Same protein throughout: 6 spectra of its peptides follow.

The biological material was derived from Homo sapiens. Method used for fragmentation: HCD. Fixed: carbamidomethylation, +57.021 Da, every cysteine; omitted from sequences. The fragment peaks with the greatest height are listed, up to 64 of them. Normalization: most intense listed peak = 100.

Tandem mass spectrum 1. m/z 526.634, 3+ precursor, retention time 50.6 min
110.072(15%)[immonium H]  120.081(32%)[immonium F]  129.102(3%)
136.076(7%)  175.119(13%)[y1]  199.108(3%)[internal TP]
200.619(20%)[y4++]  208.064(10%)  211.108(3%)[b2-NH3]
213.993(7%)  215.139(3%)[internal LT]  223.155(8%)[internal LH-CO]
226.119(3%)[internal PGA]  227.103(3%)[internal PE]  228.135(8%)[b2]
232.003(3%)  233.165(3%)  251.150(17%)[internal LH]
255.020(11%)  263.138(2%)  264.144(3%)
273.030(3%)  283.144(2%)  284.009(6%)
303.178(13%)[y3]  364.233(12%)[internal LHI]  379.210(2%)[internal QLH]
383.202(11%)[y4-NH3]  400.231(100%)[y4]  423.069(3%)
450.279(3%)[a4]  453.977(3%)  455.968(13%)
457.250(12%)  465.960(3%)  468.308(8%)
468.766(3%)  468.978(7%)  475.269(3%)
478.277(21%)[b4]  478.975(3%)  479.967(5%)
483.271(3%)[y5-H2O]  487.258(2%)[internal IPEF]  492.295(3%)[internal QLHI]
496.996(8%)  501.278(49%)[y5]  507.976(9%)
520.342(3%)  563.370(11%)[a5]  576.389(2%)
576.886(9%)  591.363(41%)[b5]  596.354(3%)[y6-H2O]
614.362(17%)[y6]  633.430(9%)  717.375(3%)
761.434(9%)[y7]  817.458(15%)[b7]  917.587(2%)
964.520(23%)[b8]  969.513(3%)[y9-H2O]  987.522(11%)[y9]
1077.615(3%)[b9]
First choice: VQLHIPEFLTPGAR
Reliability: 99%

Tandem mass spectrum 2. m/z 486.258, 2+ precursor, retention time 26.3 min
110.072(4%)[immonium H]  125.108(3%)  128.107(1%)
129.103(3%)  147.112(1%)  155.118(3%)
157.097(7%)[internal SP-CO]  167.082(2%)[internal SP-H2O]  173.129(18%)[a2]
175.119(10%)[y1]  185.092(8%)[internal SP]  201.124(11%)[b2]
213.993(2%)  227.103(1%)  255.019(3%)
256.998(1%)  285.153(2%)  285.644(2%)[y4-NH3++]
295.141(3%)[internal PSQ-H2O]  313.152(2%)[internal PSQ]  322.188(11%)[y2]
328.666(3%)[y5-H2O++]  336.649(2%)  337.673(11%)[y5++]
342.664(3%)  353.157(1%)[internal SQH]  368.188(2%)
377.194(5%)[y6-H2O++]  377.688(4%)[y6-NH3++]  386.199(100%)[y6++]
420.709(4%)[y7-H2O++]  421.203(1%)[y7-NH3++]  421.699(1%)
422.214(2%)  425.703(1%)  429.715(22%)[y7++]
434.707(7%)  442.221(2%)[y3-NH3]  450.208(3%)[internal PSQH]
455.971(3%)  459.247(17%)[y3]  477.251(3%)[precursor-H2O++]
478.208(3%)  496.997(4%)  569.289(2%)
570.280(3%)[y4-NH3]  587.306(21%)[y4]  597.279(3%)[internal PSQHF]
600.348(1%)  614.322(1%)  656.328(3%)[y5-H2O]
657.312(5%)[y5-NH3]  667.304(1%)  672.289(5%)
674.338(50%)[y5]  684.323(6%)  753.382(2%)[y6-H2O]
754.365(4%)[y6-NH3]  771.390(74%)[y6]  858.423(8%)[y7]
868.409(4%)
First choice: LSPSQHFR
Reliability: 99%

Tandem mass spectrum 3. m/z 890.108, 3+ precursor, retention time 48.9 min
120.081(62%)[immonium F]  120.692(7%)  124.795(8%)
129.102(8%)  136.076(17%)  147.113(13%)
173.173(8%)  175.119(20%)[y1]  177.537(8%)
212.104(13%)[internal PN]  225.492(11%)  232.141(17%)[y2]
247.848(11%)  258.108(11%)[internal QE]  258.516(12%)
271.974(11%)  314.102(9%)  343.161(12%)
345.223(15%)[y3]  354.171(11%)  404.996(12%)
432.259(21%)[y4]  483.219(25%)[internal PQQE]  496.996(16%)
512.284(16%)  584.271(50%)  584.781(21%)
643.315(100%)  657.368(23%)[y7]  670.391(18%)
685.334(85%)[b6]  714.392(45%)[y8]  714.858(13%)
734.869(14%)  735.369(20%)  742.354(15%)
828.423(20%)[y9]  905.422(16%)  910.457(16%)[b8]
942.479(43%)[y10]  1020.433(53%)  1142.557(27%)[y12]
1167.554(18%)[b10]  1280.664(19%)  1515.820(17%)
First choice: TPNFPQPQQELFVAENNGPGASLGR
Reliability: 99%

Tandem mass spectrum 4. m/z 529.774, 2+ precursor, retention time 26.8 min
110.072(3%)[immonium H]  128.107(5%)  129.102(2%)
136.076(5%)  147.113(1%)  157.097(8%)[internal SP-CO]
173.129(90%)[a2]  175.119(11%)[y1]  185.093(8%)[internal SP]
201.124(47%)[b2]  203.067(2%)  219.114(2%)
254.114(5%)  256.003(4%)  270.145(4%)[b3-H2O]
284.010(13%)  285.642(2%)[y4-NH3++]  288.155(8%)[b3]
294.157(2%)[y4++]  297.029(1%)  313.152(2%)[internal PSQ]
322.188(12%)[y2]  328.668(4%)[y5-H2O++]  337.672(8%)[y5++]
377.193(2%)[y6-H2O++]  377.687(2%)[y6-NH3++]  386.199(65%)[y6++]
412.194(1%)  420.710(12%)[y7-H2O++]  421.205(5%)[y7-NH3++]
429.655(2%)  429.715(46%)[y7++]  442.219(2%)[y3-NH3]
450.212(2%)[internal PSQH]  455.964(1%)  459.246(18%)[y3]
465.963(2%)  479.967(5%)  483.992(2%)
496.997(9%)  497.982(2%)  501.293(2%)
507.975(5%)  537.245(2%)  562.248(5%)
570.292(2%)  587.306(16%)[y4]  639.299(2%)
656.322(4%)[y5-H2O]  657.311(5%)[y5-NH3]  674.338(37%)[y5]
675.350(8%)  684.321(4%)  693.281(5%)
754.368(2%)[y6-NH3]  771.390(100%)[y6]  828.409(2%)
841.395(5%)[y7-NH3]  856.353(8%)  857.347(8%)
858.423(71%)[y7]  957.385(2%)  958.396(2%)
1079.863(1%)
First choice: SLSPSQHFR
Reliability: 99%

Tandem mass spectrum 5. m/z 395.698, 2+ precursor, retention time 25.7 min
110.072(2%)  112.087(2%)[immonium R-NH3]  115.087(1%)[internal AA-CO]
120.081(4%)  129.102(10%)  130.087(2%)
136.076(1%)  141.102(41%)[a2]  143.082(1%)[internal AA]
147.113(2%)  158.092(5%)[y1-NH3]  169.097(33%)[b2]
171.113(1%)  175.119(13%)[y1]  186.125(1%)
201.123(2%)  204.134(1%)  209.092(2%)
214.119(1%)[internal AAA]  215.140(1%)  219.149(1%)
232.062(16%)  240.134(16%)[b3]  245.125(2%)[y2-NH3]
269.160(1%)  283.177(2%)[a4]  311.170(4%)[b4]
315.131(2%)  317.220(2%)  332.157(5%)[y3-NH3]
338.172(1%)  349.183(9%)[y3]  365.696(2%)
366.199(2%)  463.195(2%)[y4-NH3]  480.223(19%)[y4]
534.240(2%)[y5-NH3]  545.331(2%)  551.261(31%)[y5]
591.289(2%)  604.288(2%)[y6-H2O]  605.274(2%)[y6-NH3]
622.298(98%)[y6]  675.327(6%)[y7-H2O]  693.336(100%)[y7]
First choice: PAAAMSSR
Reliability: 99%

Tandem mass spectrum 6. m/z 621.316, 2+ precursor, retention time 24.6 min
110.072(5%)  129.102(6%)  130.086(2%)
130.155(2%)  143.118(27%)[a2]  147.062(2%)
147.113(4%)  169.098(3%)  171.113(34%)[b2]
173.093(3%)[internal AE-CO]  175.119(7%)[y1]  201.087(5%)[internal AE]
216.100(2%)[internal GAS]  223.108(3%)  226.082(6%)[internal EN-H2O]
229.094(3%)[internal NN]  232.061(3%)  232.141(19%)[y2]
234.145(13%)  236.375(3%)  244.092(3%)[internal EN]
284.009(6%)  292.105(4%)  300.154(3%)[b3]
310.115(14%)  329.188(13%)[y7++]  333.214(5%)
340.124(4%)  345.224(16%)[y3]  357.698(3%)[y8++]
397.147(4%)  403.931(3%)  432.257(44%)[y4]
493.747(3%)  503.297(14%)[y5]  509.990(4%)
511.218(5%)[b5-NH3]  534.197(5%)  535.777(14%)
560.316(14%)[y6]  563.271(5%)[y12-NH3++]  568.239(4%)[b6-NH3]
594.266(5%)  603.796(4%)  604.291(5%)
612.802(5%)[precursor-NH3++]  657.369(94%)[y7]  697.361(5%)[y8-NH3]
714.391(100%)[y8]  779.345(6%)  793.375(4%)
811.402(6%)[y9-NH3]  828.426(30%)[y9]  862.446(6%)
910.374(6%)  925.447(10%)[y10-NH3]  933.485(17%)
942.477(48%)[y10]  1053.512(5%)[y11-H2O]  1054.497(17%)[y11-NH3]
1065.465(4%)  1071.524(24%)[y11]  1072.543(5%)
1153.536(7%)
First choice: VAENNGPGASLGR
Reliability: 99%

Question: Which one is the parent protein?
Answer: Protocadherin alpha-C1 (PCDHAC1, Q9H158).

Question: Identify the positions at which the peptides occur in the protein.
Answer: PAAAMSSR (46-53), VQLHIPEFLTPGAR (129-142), SLSPSQHFR (162-170), LSPSQHFR (163-170), TPNFPQPQQELFVAENNGPGASLGR (442-466), VAENNGPGASLGR (454-466).

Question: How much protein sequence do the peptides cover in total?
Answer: They cover 56 of 963 residues (6%).